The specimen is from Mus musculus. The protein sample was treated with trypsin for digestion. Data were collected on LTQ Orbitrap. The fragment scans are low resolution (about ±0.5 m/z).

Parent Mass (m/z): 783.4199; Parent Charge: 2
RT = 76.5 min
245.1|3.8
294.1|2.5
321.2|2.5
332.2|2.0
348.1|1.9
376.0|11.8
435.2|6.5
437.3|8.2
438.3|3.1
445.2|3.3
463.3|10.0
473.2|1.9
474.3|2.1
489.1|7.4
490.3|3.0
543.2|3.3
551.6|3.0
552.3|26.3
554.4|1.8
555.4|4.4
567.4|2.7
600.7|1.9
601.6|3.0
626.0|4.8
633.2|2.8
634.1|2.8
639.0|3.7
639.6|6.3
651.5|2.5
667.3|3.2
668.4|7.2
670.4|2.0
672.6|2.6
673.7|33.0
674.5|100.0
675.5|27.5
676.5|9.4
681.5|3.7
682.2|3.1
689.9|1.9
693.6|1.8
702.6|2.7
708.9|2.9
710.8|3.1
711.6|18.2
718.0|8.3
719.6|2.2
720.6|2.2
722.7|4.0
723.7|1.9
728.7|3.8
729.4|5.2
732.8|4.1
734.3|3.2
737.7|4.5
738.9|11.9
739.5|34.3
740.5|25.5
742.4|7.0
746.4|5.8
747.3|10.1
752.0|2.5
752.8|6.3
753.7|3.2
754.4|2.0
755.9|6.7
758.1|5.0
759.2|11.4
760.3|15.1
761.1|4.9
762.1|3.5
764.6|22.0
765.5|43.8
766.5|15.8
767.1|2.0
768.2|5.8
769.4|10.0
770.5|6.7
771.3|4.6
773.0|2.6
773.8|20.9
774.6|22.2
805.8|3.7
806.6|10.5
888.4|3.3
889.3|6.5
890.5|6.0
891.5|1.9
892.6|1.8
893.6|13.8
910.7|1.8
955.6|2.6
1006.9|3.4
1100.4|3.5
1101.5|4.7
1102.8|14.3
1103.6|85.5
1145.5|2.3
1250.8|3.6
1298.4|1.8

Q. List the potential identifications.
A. MSPFPLSPAASIVDK[+6.0201]
Estimated confidence: near certain

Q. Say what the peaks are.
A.
435.2 a4+
445.2 b4-H2O+
463.3 b4+
552.3 y11++
567.4 y5+
674.5 y13++
718.0 y14++
742.4 b7-H2O+
760.3 b7+
761.1 b7+ iso1
774.6 precursor-H2O++
806.6 y8+
893.6 y9+
1103.6 y11+
1250.8 y12+

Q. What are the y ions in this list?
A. y5, y8, y9, y11, y12, y13 and y14.

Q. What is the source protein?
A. Rho GTPase-activating protein 10 (Arhgap10, Q6Y5D8), residues 709 to 723.

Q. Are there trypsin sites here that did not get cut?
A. Zero.